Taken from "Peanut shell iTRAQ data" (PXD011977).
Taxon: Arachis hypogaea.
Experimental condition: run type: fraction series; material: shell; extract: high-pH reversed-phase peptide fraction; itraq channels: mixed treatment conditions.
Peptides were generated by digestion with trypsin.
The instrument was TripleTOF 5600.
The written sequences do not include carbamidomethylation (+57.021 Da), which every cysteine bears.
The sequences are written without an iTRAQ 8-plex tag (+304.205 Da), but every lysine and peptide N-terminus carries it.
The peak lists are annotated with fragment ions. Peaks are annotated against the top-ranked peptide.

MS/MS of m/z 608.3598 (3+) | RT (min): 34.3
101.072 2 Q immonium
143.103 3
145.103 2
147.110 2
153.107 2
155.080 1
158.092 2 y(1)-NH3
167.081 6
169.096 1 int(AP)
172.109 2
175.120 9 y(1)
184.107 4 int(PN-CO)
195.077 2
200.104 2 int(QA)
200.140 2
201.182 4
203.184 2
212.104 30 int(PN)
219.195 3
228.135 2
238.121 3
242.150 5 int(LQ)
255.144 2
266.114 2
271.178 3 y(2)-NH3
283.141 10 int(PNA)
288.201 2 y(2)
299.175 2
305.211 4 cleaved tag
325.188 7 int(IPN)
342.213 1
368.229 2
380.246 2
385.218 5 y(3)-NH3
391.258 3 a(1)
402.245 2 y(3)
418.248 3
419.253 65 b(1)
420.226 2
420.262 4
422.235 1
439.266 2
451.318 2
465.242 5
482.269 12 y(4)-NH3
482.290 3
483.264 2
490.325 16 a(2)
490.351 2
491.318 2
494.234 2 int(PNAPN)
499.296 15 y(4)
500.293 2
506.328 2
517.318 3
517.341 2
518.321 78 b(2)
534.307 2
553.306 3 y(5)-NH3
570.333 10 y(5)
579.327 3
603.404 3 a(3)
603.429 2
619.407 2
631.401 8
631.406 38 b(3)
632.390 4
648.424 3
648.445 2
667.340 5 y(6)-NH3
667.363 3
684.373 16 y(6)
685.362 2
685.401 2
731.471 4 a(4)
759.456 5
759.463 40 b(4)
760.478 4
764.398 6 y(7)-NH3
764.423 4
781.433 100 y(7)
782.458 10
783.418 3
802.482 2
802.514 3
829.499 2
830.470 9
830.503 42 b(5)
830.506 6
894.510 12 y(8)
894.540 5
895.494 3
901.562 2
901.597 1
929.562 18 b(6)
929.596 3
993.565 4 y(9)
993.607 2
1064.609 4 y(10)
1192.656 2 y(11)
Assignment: NVLQAVIPNAPNLR (near certain)
Elemental formula: C74[13C]7H139N24[15N]O22 | Theoretical neutral mass: 1822.0732 Da | Precursor mass error: -8.5 ppm | Bonds covered: 13 of 13